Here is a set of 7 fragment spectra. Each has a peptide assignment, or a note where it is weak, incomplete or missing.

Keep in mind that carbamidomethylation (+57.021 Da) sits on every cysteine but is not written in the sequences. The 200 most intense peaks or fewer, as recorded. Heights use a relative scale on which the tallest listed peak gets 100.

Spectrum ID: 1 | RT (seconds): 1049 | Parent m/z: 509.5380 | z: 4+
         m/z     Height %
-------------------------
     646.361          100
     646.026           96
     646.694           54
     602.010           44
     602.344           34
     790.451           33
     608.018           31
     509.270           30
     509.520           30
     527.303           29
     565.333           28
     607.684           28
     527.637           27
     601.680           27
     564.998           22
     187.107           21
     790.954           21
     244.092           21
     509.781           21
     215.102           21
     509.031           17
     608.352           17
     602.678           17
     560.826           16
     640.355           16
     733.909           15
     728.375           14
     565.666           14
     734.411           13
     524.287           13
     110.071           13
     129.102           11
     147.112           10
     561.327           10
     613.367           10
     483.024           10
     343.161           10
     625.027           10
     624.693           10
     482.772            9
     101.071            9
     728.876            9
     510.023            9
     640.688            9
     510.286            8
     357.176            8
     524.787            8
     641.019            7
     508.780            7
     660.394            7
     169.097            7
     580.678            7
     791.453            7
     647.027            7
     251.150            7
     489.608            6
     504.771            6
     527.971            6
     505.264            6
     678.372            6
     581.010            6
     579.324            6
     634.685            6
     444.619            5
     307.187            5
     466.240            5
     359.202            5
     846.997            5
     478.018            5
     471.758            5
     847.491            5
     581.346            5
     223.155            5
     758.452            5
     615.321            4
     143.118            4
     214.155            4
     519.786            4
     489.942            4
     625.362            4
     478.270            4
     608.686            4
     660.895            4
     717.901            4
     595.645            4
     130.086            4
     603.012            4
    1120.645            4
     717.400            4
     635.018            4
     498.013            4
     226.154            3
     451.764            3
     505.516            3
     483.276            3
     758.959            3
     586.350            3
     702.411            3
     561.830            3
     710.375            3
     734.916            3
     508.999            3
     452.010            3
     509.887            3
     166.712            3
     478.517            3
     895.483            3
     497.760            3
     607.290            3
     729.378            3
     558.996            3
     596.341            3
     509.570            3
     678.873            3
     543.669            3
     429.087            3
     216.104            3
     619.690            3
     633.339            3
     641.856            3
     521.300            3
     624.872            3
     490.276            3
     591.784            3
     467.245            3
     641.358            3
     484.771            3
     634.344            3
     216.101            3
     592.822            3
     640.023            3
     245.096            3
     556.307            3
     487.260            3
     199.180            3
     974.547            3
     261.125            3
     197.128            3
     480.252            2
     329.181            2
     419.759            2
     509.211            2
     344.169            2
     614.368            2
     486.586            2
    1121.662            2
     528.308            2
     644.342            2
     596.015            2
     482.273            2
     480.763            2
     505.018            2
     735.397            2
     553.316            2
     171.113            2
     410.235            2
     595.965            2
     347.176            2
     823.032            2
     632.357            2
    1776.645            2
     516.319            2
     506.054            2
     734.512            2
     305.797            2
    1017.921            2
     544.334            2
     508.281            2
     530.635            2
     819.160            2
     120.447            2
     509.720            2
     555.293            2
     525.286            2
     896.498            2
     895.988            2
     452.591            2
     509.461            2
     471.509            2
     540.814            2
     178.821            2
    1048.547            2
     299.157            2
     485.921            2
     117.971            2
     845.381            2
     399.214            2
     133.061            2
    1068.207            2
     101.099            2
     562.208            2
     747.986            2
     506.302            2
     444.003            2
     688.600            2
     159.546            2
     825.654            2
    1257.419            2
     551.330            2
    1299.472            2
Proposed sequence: VDQIIM[Oxidation]AKPAGGPKPPSGKK
ID confidence: 99%
Mass error: -3.3 ppm; Intensity explained: 52%; Source protein: T-complex protein 1 subunit theta (CCT8, P50990); Position in protein: 521-540
Matched peaks: y1 +K 147.112; y6 613.367; y6^2+ 307.187; y8^2+ +PK 419.759; y12 1120.645; y12^2+ 560.826; y13^2+ +K 624.872; y14^2+ +A 660.394; y15^2+ +M[Oxidation] 733.909; y15^3+ 489.608; y16^2+ +I 790.451; y16^3+ 527.303; y17^2+ +I 846.997; y17^3+ 564.998; y18^3+ +Q 607.684; y19^3+ +D 646.026; y19^4+ 484.771; b2 +VD 215.102; b3 +Q 343.161; y1-18 129.102; y1-17 130.086; y6-17 596.341; y16-64^2+ 758.452; a2 187.107; int(PA) 169.097; int(KP) 226.154; int(DQ) 244.092; int(IM[Oxidation]) 261.125; int(M[Oxidation]AK) 347.176; int(DQI) 357.176; imm. Q 101.071; b2 13C 216.104; int(DQ) 13C 245.096; y15^3+ 13C 489.942; y15^3+ 13C2 490.276; y16^3+ 13C 527.637; y16^3+ 13C2 527.971; y16^3+ 13C3 528.308; y12^2+ 13C 561.327; y12^2+ 13C2 561.830; y17^3+ 13C 565.333; y17^3+ 13C2 565.666; y18^3+ 13C 608.018; y18^3+ 13C2 608.352; y18^3+ 13C3 608.686; y6 13C 614.368; y19^3+ 13C 646.361; y19^3+ 13C2 646.694; y19^3+ 13C3 647.027; y14^2+ 13C 660.895; y15^2+ 13C 734.411; y15^2+ 13C2 734.916; y16-64^2+ 13C 758.959; y16^2+ 13C 790.954; y16^2+ 13C2 791.453

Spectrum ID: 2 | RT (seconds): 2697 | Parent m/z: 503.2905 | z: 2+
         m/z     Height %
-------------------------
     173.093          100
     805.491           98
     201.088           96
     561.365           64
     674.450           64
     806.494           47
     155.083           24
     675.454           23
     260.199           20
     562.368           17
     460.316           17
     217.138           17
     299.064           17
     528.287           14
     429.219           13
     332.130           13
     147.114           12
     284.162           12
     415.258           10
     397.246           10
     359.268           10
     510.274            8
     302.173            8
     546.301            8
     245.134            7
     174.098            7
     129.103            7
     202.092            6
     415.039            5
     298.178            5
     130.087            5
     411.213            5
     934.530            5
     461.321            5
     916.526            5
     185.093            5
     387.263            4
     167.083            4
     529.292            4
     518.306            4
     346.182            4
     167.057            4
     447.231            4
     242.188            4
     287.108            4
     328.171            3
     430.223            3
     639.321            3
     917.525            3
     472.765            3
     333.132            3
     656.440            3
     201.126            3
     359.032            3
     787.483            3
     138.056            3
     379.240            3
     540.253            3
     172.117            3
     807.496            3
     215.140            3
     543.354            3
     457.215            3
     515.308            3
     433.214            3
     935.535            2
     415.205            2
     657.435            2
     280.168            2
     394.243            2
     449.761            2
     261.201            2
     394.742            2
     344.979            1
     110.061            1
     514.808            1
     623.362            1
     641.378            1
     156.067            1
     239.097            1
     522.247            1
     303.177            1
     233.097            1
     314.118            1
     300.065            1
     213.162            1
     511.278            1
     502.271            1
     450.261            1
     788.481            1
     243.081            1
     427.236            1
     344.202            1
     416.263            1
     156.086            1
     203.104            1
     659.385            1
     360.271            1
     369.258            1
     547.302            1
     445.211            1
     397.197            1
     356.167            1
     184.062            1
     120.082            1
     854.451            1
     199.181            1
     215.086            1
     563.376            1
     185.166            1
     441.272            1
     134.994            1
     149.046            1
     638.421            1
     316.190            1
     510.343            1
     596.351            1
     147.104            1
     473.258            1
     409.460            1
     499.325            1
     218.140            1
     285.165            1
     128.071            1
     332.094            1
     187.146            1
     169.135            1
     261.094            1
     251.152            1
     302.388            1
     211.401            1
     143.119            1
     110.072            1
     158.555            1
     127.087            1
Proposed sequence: AEMLTTVIK
ID confidence: 99%
Mass error: +8.8 ppm; Intensity explained: 78%; Source protein: Melanoma-associated antigen C3 (MAGEC3, Q8TD91); Position in protein: 480-488
Matched peaks: y1 +K 147.114; y2 +I 260.199; y3 +V 359.268; y4 +T 460.316; y5 +T 561.365; y6 +L 674.450; y7 +M 805.491; y8 +E 934.530; b2 +AE 201.088; b3 +M 332.130; b4 +L 445.211; y1-18 129.103; y1-17 130.087; y2-18 242.188; y5-18 543.354; y6-18 656.440; y7-18 787.483; y7-18^2+ 394.243; y8-18 916.526; b3-18 314.118; a2 173.093; int(TT-18) 185.093; int(VI-28) 185.166; int(LT-28) 187.146; int(TV) 201.126; int(TT) 203.104; int(VI) 213.162; int(LT) 215.140; int(ML-28) 217.138; int(EM-28) 233.097; int(EM-18) 243.081; int(ML) 245.134; int(EM) 261.094; int(TTV-18) 284.162; int(LTT-18) 298.178; int(TTV) 302.173; int(LTT) 316.190; int(MLT-18) 328.171; int(MLT) 346.182; int(LTTV) 415.258; int(MLTT) 447.231; a2 13C 174.098; b2 13C 202.092; int(ML-28) 13C 218.140; y2 13C 261.201; int(TTV-18) 13C 285.165; int(TTV) 13C 303.177; b3 13C 333.132; y3 13C 360.271; y7-18^2+ 13C 394.742; int(LTTV) 13C 416.263; y4 13C 461.321; y5 13C 562.368; y5 13C2 563.376; y6 13C 675.454; y7-18 13C 788.481; y7 13C 806.494; y7 13C2 807.496; y8-18 13C 917.525; y8 13C 935.535

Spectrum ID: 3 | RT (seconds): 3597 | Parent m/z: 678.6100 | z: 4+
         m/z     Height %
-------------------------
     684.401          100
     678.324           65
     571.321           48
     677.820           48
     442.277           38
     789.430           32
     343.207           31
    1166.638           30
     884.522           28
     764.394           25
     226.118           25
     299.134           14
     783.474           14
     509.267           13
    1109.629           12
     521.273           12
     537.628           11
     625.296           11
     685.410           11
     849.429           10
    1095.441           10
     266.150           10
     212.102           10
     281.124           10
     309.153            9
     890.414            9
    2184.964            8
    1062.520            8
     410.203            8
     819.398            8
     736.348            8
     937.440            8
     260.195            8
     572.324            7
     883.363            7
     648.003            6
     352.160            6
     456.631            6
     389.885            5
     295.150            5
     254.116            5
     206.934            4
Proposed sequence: ATAPPAPSAPNSAPSNLGPQTVLEVPAR with an M+1 precursor
ID confidence: 75%
Other possibilities: ATAPPAPSAPN[Deamidated]SAPSNLGPQTVLEVPAR, 10%
Source protein: Transmembrane protein C16orf54 (C16orf54, Q6UWD8); Position in protein: 121-148
Matched peaks for the leading candidate: y3 +PAR 343.207; y4 +V 442.277; y5 +E 571.321; y6 +L 684.401; y7 +V 783.474; y8 +T 884.522; y10 +PQ 1109.629; y11 +G 1166.638; y15^2+ 789.430; b6 509.267; b9 +PSA 764.394; b12 +PNS 1062.520; b3-18 226.118; int(PN) 212.102; int(APP) 266.150; int(PNS-18) 281.124; int(PNS) 299.134; int(PPAPSA) 521.273; y5 13C 572.324; y6 13C 685.410

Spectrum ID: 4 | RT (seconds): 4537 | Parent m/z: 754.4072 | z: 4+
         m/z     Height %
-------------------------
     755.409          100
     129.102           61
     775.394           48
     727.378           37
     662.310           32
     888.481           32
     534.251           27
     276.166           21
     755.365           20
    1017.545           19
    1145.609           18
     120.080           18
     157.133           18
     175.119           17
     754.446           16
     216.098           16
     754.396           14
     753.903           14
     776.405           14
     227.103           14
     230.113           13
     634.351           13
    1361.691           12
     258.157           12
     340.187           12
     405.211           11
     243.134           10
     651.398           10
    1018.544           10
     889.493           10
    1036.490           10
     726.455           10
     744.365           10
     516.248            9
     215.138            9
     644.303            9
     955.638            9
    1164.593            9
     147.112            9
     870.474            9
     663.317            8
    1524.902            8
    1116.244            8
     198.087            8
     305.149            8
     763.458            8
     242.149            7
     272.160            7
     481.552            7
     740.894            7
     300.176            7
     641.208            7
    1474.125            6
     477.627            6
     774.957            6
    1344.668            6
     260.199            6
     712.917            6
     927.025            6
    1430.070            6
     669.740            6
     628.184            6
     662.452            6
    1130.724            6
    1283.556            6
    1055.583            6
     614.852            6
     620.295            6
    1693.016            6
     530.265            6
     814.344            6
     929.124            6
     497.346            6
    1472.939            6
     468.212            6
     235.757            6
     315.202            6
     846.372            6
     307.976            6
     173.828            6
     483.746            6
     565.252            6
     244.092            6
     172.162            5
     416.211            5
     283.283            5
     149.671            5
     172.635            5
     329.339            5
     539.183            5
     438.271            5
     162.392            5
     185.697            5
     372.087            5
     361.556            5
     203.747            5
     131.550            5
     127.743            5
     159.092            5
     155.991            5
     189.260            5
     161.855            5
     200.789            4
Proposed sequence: AIKLAKDVASLSSQLQDTQELLQEETR
ID confidence: 90%
Mass error: +2.2 ppm; Intensity explained: 26%; Source protein: Myosin-11 (MYH11, P35749); Position in protein: 1303-1329
Matched peaks: y1 +R 175.119; y2 +T 276.166; y3 +E 405.211; y4 +E 534.251; y5 +Q 662.310; y6 +L 775.394; y7 +L 888.481; b5 497.346; b15^2+ 763.458; y2-18 258.157; y4-18 516.248; y5-18 644.303; y7-18 870.474; b25-17^2+ 1361.691; a2 157.133; int(ASL) 272.160; int(LSSQ) 416.211; y5 13C 663.317

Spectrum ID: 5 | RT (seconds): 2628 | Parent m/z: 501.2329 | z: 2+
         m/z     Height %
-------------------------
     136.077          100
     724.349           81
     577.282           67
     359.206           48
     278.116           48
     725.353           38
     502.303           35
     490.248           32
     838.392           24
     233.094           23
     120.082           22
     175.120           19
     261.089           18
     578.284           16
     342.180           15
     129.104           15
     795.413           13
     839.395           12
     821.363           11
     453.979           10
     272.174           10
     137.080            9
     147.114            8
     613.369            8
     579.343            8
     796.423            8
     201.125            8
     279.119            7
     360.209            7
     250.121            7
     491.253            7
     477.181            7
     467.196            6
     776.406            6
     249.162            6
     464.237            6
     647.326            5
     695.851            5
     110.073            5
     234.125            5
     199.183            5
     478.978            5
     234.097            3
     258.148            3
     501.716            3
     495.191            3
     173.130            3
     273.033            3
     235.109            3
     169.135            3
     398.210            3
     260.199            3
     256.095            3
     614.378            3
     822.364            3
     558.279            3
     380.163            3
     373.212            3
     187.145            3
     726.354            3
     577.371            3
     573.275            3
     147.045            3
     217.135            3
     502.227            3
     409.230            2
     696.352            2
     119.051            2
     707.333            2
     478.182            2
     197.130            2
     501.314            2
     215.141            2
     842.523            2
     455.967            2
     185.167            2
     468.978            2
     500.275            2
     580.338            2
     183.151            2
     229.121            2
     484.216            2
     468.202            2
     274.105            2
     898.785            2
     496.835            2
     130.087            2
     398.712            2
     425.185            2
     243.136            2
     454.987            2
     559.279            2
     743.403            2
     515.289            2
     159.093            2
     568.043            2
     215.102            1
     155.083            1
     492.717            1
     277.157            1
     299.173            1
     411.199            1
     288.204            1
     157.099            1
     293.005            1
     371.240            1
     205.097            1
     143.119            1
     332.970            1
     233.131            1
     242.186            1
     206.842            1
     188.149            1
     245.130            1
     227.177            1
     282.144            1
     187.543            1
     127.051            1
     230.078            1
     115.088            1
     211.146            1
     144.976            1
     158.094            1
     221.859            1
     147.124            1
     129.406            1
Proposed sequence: YNFSMPSR
ID confidence: 99%
Mass error: +7.6 ppm; Intensity explained: 63%; Source protein: T-box transcription factor TBX22 (TBX22, Q9Y458); Position in protein: 477-484
Matched peaks: y1 +R 175.120; y3 +PS 359.206; y4 +M 490.248; y5 +S 577.282; y6 +F 724.349; y7 +N 838.392; b2 +YN 278.116; b3 +F 425.185; y1-17 158.094; y2-17 245.130; y3-17 342.180; y7-17 821.363; b2-17 261.089; b4-17 495.191; a2 250.121; precursor-17^2+ 492.717; int(FS) 235.109; imm. F 120.082; imm. Y 136.077; imm. Y 13C 137.080; b2 13C 279.119; y3 13C 360.209; y4 13C 491.253; y5 13C 578.284; y6 13C 725.353; y6 13C2 726.354; y7-17 13C 822.364; y7 13C 839.395

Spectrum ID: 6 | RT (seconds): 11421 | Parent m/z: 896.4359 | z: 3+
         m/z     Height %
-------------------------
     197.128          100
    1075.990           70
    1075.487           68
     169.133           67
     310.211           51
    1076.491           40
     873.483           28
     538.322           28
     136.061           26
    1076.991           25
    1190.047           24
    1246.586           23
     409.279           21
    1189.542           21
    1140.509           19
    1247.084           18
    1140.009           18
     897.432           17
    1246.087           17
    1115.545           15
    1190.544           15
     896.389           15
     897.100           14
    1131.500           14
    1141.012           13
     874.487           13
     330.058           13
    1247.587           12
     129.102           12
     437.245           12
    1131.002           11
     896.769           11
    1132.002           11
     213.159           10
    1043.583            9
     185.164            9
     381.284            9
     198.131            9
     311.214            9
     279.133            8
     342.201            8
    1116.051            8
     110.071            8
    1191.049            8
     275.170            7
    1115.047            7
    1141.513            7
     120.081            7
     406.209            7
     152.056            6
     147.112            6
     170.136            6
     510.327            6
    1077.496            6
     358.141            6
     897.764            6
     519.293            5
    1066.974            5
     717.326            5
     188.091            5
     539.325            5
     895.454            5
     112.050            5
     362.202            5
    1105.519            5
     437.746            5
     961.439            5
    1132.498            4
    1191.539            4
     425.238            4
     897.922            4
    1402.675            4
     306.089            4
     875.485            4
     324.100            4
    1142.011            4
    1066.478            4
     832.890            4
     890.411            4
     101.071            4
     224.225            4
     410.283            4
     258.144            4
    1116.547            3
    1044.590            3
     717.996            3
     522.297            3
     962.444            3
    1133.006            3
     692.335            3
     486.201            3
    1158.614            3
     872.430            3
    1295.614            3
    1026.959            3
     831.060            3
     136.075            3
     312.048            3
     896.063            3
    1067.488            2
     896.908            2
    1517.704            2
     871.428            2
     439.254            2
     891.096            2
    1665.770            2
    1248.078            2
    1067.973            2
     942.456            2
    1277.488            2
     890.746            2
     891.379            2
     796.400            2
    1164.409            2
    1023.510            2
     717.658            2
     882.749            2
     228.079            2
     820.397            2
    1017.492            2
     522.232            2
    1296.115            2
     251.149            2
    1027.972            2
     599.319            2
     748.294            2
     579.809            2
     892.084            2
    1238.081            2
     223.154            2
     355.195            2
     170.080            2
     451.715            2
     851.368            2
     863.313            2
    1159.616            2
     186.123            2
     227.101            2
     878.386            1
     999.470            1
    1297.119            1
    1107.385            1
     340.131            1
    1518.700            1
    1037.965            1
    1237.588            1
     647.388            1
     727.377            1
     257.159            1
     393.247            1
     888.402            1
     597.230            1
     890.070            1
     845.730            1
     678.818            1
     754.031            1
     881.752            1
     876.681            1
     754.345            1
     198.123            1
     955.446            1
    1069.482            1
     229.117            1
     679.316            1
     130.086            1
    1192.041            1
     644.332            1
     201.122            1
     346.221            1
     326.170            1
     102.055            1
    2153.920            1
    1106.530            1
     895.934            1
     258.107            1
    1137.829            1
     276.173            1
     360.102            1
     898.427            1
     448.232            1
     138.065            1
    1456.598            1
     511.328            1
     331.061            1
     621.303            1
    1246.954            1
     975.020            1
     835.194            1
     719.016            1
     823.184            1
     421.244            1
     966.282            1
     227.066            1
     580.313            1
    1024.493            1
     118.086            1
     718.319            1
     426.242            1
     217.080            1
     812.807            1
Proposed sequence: PVIVEPMEQFDDEDGLPEKLMQK
ID confidence: 99%
Mass error: -0.4 ppm; Intensity explained: 74%; Source protein: Paraspeckle component 1 (PSPC1, Q8WXF1); Position in protein: 229-251
Matched peaks: y1 +K 147.112; y2 +Q 275.170; y3 +M 406.209; y4 +L 519.293; y5 +K 647.388; y7 +PE 873.483; y7^2+ 437.245; y9 +GL 1043.583; y9^2+ 522.297; y10 +D 1158.614; y10^2+ 579.809; y11^2+ +E 644.332; y12 +D 1402.675; y13 +D 1517.704; y14^2+ +F 832.890; y16^2+ +EQ 961.439; y17^2+ +M 1026.959; y18^2+ +P 1075.487; y19^2+ +E 1140.009; y20^2+ +V 1189.542; y21^2+ +I 1246.087; y21^3+ 831.060; y22^2+ +V 1295.614; b2 +PV 197.128; b3 +I 310.211; b4 +V 409.279; b5 +E 538.322; b9 1023.510; y1-18 129.102; y1-17 130.086; y2-18 257.159; y2-17 258.144; y15-17^2+ 888.402; y18-18^2+ 1066.478; y19-18^2+ 1131.002; a2 169.133; a4 381.284; a5 510.327; int(VI-28) 185.164; int(VE-28) 201.122; int(VI) 213.159; int(EP) 227.101; int(VE) 229.117; int(EQ) 258.107; int(VEP) 326.170; int(EPM-18) 340.131; int(IVE) 342.201; int(PEK) 355.195; int(EPM) 358.141; int(DDE) 360.102; int(IVEP) 439.254; int(PMEQ) 486.201; int(PEKLM) 599.319; int(PEKLMQ) 727.377; int(PMEQFD) 748.294; imm. Q 101.071; imm. E 102.055; imm. F 120.081; a2 13C 170.136; b2 13C 198.131; y2 13C 276.173; b3 13C 311.214; b4 13C 410.283; y7^2+ 13C 437.746; a5 13C 511.328; b5 13C 539.325; y10^2+ 13C 580.313; y7 13C 874.487; y7 13C2 875.485; y9 13C 1044.590; y18-18^2+ 13C 1066.974; y18^2+ 13C 1075.990; y18^2+ 13C2 1076.491; y18^2+ 13C3 1076.991; y19-18^2+ 13C 1131.500; y19-18^2+ 13C2 1132.002; y19-18^2+ 13C3 1132.498; y19^2+ 13C 1140.509; y19^2+ 13C2 1141.012; y19^2+ 13C3 1141.513; y10 13C 1159.616; y20^2+ 13C 1190.047; y20^2+ 13C2 1190.544; y20^2+ 13C3 1191.049; y21^2+ 13C 1246.586; y21^2+ 13C2 1247.084; y21^2+ 13C3 1247.587; y22^2+ 13C 1296.115; y13 13C 1518.700

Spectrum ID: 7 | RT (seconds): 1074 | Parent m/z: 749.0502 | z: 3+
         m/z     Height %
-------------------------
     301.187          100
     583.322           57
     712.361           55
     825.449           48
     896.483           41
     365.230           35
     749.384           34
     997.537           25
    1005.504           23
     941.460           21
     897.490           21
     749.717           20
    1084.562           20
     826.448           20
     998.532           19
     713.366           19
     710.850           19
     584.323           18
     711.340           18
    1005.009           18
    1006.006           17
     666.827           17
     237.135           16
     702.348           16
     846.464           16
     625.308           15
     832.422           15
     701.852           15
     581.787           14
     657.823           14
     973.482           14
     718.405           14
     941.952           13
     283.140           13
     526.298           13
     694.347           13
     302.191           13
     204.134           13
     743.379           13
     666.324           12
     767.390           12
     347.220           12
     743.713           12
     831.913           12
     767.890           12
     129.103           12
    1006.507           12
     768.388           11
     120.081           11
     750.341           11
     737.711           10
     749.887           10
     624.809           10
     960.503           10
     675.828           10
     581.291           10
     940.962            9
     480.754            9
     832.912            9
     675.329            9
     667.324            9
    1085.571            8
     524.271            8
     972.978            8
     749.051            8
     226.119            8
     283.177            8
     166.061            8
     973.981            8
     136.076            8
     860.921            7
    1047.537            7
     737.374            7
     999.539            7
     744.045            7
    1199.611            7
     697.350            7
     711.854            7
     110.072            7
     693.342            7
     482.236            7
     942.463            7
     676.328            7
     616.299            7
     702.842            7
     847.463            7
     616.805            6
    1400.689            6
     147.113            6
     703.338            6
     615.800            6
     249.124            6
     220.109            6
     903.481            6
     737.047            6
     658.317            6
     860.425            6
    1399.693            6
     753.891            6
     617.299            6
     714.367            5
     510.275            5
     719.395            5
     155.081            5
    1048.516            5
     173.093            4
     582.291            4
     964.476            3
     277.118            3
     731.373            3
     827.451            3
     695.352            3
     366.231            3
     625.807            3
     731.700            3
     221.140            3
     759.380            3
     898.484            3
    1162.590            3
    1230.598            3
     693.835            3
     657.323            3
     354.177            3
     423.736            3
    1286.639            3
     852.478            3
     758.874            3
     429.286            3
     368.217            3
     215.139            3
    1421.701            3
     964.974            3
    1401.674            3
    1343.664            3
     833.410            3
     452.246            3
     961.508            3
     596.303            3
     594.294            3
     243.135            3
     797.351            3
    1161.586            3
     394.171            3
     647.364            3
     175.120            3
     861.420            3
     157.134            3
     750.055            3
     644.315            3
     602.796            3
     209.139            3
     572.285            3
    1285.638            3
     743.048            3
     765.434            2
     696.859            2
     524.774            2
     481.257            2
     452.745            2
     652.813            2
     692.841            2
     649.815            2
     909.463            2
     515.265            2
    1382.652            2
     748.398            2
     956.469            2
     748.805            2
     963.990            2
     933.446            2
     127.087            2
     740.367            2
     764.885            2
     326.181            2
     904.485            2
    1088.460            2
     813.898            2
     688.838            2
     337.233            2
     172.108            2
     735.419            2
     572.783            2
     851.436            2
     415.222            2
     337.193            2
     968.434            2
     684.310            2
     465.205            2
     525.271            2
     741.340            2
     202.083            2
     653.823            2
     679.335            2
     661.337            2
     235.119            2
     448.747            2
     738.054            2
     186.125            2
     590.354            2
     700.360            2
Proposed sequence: KVHPGAGAQGGSNSTALEGPQPGK
ID confidence: 99%
Mass error: +1.8 ppm; Intensity explained: 68%; Source protein: Visual system homeobox 1 (VSX1, Q9NZR4); Position in protein: 338-361
Matched peaks: y1 +K 147.113; y2 +G 204.134; y3 +P 301.187; y5 +PQ 526.298; y6 +G 583.322; y7 +E 712.361; y8 +L 825.449; y9 +A 896.483; y9^2+ 448.747; y10 +T 997.537; y11 +S 1084.562; y13 +SN 1285.638; y15 +GG 1399.693; y21^2+ 940.962; b3 +KVH 365.230; b7 647.364; b8 +A 718.405; b9 +Q 846.464; b9^2+ 423.736; b10 +G 903.481; b10^2+ 452.246; b11 +G 960.503; b11^2+ 480.754; b12 +S 1047.537; b12^2+ 524.271; b13 +N 1161.586; b13^2+ 581.291; b14^2+ +S 624.809; b15^2+ +T 675.329; b16^2+ +A 710.850; b17^2+ +L 767.390; b18^2+ +E 831.913; b19^2+ +G 860.425; b21^2+ +PQ 972.978; y1-18 129.103; y2-18 186.125; y3-18 283.177; y7-18 694.347; y15-17 1382.652; b3-18 347.220; b9-17^2+ 415.222; b12-18^2+ 515.265; b13-18^2+ 572.285; b14-18 1230.598; b14-18^2+ 615.800; b14-17^2+ 616.299; b15-18^2+ 666.324; b15-17^2+ 666.827; b16-18^2+ 701.852; b16-17^2+ 702.348; b17-17^2+ 758.874; b21-18^2+ 963.990; b21-17^2+ 964.476; a3 337.233; precursor-18^3+ 743.048; precursor-17^3+ 743.379; precursor^3+ 749.051; int(PG-28) 127.087; int(PG) 155.081; int(TA) 173.093; int(SN) 202.083; int(VH-28) 209.139; int(LE-28) 215.139; int(PQ) 226.119; int(HP) 235.119; int(VH) 237.135; int(LE) 243.135; int(GPQ) 283.140; int(PGAGA) 354.177; int(PGAGAQ) 482.236; imm. H 110.072; y3 13C 302.191; b3 13C 366.231; b10^2+ 13C 452.745; b11^2+ 13C 481.257; b12^2+ 13C 524.774; b12^2+ 13C2 525.271; b13-18^2+ 13C 572.783; y6 13C 584.323; b14-17^2+ 13C 616.805; b15-17^2+ 13C 667.324; b15^2+ 13C 675.828; b15^2+ 13C2 676.328; y7-18 13C 695.352; y7 13C 713.366; y7 13C2 714.367; precursor-17^3+ 13C 743.713; precursor-17^3+ 13C2 744.045; b17-17^2+ 13C 759.380; b17^2+ 13C 767.890; b17^2+ 13C2 768.388; y8 13C 826.448; y8 13C2 827.451; b18^2+ 13C 832.422; b9 13C 847.463; b19^2+ 13C 860.921; b19^2+ 13C2 861.420; y9 13C 897.490; b10 13C 904.485; b11 13C 961.508; b21-17^2+ 13C 964.974; b21^2+ 13C 973.482; b21^2+ 13C2 973.981; y10 13C 998.532; y10 13C2 999.539; y11 13C 1085.571; b13 13C 1162.590; y13 13C 1286.639; y15 13C 1400.689

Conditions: The sample analysed here came from Homo sapiens. Protease: trypsin. Ions fragmented via HCD.